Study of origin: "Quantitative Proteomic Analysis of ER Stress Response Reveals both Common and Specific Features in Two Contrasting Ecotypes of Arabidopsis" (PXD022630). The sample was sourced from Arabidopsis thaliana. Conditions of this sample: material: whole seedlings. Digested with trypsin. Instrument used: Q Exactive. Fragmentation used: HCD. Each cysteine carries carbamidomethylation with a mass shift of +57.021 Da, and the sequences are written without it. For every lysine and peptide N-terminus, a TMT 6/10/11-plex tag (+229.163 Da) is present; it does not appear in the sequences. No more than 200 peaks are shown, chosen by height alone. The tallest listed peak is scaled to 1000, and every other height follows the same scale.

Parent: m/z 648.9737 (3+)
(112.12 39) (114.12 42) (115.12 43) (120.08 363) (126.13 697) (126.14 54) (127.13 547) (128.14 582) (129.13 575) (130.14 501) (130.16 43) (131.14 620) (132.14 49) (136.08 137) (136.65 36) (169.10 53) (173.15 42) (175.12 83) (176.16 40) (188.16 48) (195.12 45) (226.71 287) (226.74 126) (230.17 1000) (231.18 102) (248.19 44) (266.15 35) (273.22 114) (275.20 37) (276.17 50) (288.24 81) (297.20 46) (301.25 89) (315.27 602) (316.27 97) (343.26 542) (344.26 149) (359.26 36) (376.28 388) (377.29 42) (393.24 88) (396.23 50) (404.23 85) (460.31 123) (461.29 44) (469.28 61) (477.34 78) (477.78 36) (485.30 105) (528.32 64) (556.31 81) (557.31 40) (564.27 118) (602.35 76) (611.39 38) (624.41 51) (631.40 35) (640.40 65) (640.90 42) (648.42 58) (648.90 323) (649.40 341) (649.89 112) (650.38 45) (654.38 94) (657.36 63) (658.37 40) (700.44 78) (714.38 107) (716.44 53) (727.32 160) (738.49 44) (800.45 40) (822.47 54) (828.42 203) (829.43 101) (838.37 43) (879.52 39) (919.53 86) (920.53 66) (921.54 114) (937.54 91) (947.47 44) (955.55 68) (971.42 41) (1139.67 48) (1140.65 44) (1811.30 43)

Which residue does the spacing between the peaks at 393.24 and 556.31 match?
The peaks are 163.07 apart, matching tyrosine (Y) with residue mass 163.06.

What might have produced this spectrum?
- YYTGNFDQYCQTR 99%

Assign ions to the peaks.
* 175.12 = y1
* 276.17 = y2
* 404.23 = y3
* 564.27 = y4
* 727.32 = y5
* 393.24 = b1
* 556.31 = b2
* 657.36 = b3
* 714.38 = b4
* 828.42 = b5
* 838.37 = y6-NH3
* 528.32 = a2
* 120.08 = imm F
* 136.08 = imm Y
* 230.17 = tag ion
* 126.13 = tag reporter
* 127.13 = tag reporter
* 128.14 = tag reporter
* 129.13 = tag reporter
* 130.14 = tag reporter
* 131.14 = tag reporter
* 132.14 = tag reporter iso1
* 231.18 = tag ion iso1
* 557.31 = b2 iso1
* 658.37 = b3 iso1
* 829.43 = b5 iso1

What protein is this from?
ABC transporter F family member 1 (ABCF1, Q9FJH6), residues 289 to 301.